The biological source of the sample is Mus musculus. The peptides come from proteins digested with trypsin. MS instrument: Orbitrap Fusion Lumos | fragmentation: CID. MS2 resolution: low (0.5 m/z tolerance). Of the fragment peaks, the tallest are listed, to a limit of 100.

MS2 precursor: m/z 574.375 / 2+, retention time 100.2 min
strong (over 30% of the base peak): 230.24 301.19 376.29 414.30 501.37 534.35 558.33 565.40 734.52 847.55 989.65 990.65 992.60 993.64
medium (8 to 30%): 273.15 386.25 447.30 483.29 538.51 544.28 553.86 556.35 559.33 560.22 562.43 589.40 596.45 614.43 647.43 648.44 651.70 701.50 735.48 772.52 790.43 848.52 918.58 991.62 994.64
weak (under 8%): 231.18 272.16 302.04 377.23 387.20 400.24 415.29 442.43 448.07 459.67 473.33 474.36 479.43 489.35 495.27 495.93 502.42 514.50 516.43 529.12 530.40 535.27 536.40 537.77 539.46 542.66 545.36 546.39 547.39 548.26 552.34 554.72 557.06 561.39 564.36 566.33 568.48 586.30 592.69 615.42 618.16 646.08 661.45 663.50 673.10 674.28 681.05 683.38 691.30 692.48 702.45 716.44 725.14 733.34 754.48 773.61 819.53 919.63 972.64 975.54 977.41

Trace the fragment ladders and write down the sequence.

A neutral mass of 1146.735 Da follows from the precursor at m/z 574.375 with charge 2+.

The y ladder begins at 19.018 (water plus a proton) and is read from the C-terminus:
y1 376.29: +357.27 = K(+229.16)
y2 447.30: +71.01 = A
y3 534.35: +87.05 = S
y4 647.43: +113.08 = L/I
y5 734.52: +87.09 = S
y6 847.55: +113.03 = L/I
Going from the last y ion to the whole peptide (MH+): 300.19 = A with the terminal +229.16

b series, N-terminal end first, starting from the mass of a proton (1.007):
b1 301.19: +300.18 = A with the terminal +229.16
b2 414.30: +113.11 = L/I
b3 501.37: +87.07 = S
b4 614.43: +113.06 = L/I
b5 701.50: +87.07 = S
b6 772.52: +71.02 = A
From: last b ion; to: whole peptide (MH+ - H2O); difference: 357.21 = K(+229.16)

Result: (tmt)-ALSLSAK(tmt), 1146.738 Da (calculated). The masses do not tell L from I, so that choice is not read from the ladders.

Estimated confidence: confident
Peak annotations: 273.15 is a1 | 301.19 is b1 | 376.29 is y1 | 377.23 is y1 iso1 | 386.25 is a2 | 414.30 is b2 | 415.29 is b2 iso1 | 447.30 is y2 | 473.33 is a3 | 483.29 is b3-H2O | 501.37 is b3 | 502.42 is b3 iso1 | 534.35 is y3 | 535.27 is y3 iso1 | 565.40 is precursor-H2O++ | 596.45 is b4-H2O | 614.43 is b4 | 615.42 is b4 iso1 | 647.43 is y4 | 648.44 is y4 iso1 | 683.38 is b5-H2O | 701.50 is b5 | 702.45 is b5 iso1 | 716.44 is y5-H2O | 734.52 is y5 | 735.48 is y5 iso1 | 754.48 is b6-H2O | 772.52 is b6 | 773.61 is b6 iso1 | 847.55 is y6 | 848.52 is y6 iso1